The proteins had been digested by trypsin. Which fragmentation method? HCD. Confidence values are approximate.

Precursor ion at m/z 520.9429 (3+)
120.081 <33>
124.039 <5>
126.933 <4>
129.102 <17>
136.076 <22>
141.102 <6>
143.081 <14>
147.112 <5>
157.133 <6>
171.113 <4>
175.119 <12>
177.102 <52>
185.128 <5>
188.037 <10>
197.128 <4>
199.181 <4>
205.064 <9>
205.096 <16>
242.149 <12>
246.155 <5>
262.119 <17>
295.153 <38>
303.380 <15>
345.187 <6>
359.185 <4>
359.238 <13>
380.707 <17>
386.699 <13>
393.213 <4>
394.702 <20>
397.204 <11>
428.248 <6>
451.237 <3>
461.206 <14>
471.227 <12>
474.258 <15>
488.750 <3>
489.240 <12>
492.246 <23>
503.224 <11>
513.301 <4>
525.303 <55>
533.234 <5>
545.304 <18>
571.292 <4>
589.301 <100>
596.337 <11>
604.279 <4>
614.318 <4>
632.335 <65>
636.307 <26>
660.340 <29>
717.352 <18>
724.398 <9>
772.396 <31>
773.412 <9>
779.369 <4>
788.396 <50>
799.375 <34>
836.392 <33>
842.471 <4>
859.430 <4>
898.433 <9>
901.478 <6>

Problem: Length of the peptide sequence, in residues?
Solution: The peptide has 14 residues.

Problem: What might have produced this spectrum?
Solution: M[+15.9949]QKEIAALAPPTM[+15.9949]K - 0.99

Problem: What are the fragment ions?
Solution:
129.102,y1-H2O+
147.112,y1+
295.153,y5++
359.185,b6++
394.702,b7++
428.248,y4-CH4SO+
451.237,b8++
492.246,y4+
525.303,y5-CH4SO+
533.234,b4+
571.292,y5-H2O+
589.301,y5+
596.337,y6-CH4SO+
660.340,y6+
717.352,b6+
724.398,b7-CH4SO+
773.412,y7+
788.396,b7+
901.478,b8+
Likely also present: GFGM[+15.9949]SADLAR [z=2] - y1+ 175.119, b2+ 205.096, y2+ 246.155, b3+ 262.119, y3+ 359.238, y5+ 545.304, y6+ 632.335, y7+ 779.369, y8+ 836.392